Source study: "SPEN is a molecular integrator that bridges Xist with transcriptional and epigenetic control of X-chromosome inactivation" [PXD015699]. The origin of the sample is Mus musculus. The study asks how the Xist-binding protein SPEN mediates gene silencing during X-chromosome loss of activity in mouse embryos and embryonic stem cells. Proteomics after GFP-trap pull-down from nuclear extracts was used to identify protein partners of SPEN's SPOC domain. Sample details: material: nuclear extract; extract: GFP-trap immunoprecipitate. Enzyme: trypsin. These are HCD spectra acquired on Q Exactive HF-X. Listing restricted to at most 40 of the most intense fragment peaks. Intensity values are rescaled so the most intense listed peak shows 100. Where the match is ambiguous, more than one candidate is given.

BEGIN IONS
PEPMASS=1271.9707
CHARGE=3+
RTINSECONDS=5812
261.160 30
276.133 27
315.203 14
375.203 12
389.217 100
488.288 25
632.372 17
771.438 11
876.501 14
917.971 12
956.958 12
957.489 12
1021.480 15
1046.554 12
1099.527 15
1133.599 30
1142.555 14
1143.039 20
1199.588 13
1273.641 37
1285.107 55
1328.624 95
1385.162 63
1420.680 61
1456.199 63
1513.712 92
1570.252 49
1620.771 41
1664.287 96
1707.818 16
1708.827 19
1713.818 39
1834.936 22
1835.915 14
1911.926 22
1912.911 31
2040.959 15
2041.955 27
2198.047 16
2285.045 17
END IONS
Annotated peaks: [(261.160, "b2"), (375.203, "int(FQV)"), (389.217, "b3"), (488.288, "b4"), (632.372, "y5"), (771.438, "b7-H2O"), (876.501, "y7"), (957.489, "b9-H2O"), (1046.554, "b10"), (1133.599, "y9"), (1142.555, "y20^2"), (1707.818, "y14"), (1708.827, "y14 M+1"), (1911.926, "y16"), (2040.959, "y17"), (2041.955, "y17 M+1")]
Proposed peptide: LFQVSTLDAALSGNLSGVEGFTTQEDQEMLSRIEK
Conf.: probable
Formula: C164H265N43O59S
Theoretical neutral mass: 3812.8778 Da
Error: +3.3 ppm
Intensity explained: 29%
Bonds covered: 11 of 34
Protein's organism: Mus musculus
Neutral mass: 3812.890 Da